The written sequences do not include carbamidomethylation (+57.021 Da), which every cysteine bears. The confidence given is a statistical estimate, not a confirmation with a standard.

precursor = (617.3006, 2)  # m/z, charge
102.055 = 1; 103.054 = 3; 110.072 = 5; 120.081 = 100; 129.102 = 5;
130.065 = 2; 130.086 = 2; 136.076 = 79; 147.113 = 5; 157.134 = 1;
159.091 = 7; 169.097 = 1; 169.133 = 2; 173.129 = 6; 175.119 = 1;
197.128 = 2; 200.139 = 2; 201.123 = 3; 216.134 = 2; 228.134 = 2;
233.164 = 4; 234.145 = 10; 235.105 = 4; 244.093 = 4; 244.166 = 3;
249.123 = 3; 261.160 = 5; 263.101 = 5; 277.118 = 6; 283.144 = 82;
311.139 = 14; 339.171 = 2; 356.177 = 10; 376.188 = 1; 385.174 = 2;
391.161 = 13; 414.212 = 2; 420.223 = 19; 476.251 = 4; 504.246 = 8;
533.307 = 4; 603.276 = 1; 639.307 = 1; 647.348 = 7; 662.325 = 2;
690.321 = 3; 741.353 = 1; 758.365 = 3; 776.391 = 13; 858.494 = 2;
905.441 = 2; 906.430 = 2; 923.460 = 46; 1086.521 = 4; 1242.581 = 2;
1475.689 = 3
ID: FYFENLWSK
Match probability: 99%
Mods: none
Formula: C62H80N12O15
Calculated monoisotopic mass: 1232.5866 Da
Mass error: +0.0 ppm
Intensity explained: 84%
Backbone bonds with an ion: 8 of 8
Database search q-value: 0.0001
From protein: calcium/calmodulin-dependent protein kinase (camk2a, A0AB32TEY8)
Neutral mass: 1232.587 Da
Order not fixed by the main ion series: none
Labelled peaks:
102.055 = 1 E immonium; 103.054 = 3 none; 110.072 = 5 none; 120.081 = 100 F immonium; 129.102 = 5 y1-H2O;
130.065 = 2 none; 130.086 = 2 y1-NH3; 136.076 = 79 Y immonium; 147.113 = 5 y1; 157.134 = 1 none;
159.091 = 7 W immonium; 169.097 = 1 none; 169.133 = 2 none; 173.129 = 6 none; 175.119 = 1 none;
197.128 = 2 none; 200.139 = 2 internal NL-CO; 201.123 = 3 none; 216.134 = 2 y2-H2O; 228.134 = 2 internal NL;
233.164 = 4 none; 234.145 = 10 y2; 235.105 = 4 none; 244.093 = 4 internal EN; 244.166 = 3 none;
249.123 = 3 internal FE-CO; 261.160 = 5 none; 263.101 = 5 none; 277.118 = 6 internal FE; 283.144 = 82 a2;
311.139 = 14 b2; 339.171 = 2 none; 356.177 = 10 none; 376.188 = 1 none; 385.174 = 2 none;
391.161 = 13 internal FEN; 414.212 = 2 internal NLW; 420.223 = 19 y3; 476.251 = 4 none; 504.246 = 8 internal FENL;
533.307 = 4 y4; 603.276 = 1 none; 639.307 = 1 none; 647.348 = 7 y5; 662.325 = 2 none;
690.321 = 3 none; 741.353 = 1 none; 758.365 = 3 none; 776.391 = 13 y6; 858.494 = 2 none;
905.441 = 2 none; 906.430 = 2 y7-NH3; 923.460 = 46 y7; 1086.521 = 4 y8; 1242.581 = 2 none;
1475.689 = 3 none

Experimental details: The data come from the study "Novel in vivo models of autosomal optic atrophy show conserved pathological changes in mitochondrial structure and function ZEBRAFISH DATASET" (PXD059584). The sample originates from Danio rerio. Sample conditions: material: larval heads. Digest: trypsin. MS instrument: Q Exactive. Note that fragments of known charge are reported as if singly charged.